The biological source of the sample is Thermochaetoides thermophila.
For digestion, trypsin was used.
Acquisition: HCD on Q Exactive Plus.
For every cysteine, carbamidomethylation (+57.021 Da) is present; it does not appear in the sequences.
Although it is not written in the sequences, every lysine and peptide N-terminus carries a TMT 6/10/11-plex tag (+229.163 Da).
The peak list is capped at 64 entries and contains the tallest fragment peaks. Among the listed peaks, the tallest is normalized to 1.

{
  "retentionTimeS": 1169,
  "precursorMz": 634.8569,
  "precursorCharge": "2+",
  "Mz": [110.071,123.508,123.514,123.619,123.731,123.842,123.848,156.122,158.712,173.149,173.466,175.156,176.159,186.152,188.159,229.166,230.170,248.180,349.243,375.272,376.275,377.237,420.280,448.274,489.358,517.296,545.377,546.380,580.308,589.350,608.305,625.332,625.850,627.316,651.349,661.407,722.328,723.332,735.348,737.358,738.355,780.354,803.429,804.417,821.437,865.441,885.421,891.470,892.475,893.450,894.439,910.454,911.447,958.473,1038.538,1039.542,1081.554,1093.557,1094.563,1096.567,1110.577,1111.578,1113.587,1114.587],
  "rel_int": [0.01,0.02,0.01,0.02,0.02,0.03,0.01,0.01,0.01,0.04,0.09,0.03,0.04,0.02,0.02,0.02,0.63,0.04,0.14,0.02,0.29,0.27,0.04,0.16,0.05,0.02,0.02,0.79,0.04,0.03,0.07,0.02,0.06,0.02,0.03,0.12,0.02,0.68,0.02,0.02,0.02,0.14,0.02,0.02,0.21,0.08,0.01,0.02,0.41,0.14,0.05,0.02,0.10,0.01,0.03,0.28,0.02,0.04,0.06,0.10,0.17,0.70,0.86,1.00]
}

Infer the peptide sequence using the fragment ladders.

The precursor ion (m/z 634.8569, charge 2+) has a neutral mass of 1267.699 Da.

y series from the C-terminal end, starting value H2O + H+ (19.018):
y1 376.275: +357.257 = K(+229.16)
y2 489.358: +113.083 = L/I
y3 546.380: +57.022 = G
y4 661.407: +115.027 = D
y5 821.437: +160.030 = C(+57.02)
y6 892.475: +71.038 = A
Final y -> MH+: 376.23 = F with the terminal +229.16

Series: b; read from: N-terminus; start: a proton (1.007):
b1 377.237: +376.230 = F with the terminal +229.16
b2 448.274: +71.037 = A
b3 608.305: +160.031 = C(+57.02)
b4 723.332: +115.027 = D
b5 780.354: +57.022 = G
From the final b ion to the whole peptide (MH+ minus water): 470.34 = maybe K(+229.16) + L/I; order not shown

The matched peptide is FACDGLK, calculated mass 1267.700 Da. The mass differences alone cannot distinguish L from I.

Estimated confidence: firm
Fragment matches: [(546.380, "y3"), (723.332, "b4"), (230.170, "cleaved tag"), (892.475, "y6"), (376.275, "y1"), (377.237, "b1"), (821.437, "y5"), (448.274, "b2"), (780.354, "b5"), (349.243, "a1"), (661.407, "y4"), (608.305, "b3"), (625.850, "precursor-H2O++"), (489.358, "y2"), (420.280, "a2"), (580.308, "a3"), (804.417, "y5-NH3"), (803.429, "y5-H2O")]